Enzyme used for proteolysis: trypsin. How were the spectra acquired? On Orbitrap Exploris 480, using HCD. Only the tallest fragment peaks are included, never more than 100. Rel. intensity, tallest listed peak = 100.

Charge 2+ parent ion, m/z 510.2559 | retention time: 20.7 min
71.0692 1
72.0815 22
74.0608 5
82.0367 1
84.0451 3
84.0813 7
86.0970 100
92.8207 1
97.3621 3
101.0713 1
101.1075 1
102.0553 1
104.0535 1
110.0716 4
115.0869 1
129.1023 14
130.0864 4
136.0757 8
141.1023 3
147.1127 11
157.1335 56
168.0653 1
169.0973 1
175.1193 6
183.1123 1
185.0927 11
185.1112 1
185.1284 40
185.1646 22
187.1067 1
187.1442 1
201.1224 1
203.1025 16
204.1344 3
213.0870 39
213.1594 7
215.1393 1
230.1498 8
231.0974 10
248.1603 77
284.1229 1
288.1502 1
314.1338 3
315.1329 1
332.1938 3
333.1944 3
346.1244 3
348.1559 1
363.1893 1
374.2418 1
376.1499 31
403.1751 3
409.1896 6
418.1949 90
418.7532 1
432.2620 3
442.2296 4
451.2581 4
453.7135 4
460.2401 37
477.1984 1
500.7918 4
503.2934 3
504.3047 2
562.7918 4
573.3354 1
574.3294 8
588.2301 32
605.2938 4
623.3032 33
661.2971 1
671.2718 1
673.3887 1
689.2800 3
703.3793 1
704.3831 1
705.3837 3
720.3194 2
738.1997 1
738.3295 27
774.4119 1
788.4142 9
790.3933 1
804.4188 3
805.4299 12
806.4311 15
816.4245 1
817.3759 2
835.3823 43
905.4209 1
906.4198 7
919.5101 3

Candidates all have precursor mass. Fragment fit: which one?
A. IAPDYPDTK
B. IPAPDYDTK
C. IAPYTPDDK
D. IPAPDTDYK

Option A, IAPDYPDTK. Matched b and y fragment ions: 11 for A, 6 for B, 7 for C and 4 for D.

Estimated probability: 99%
Peak labels: 74.0608 immonium T, 84.0813 immonium K-17, 86.0970 immonium L/I, 101.1075 immonium K, 129.1023 y1-18, 130.0864 y1-17, 136.0757 immonium Y, 141.1023 int. AP-28, 147.1127 y1, 157.1335 a2, 169.0973 int. AP, 185.0927 int. PD-28, 185.1284 b2, 213.0870 int. PD, 230.1498 y2-18, 248.1603 y2, 284.1229 int. APD, 314.1338 int. PDT, 363.1893 y3, 376.1499 int. PDY, 409.1896 y7-18^2+, 418.1949 y7^2+, 442.2296 y4-18, 453.7135 y8^2+, 460.2401 y4, 477.1984 int. YPDT, 588.2301 int. PDYPD, 605.2938 y5-18, 623.3032 y5, 689.2800 int. PDYPDT, 720.3194 y6-18, 738.3295 y6, 817.3759 y7-18, 835.3823 y7, 906.4198 y8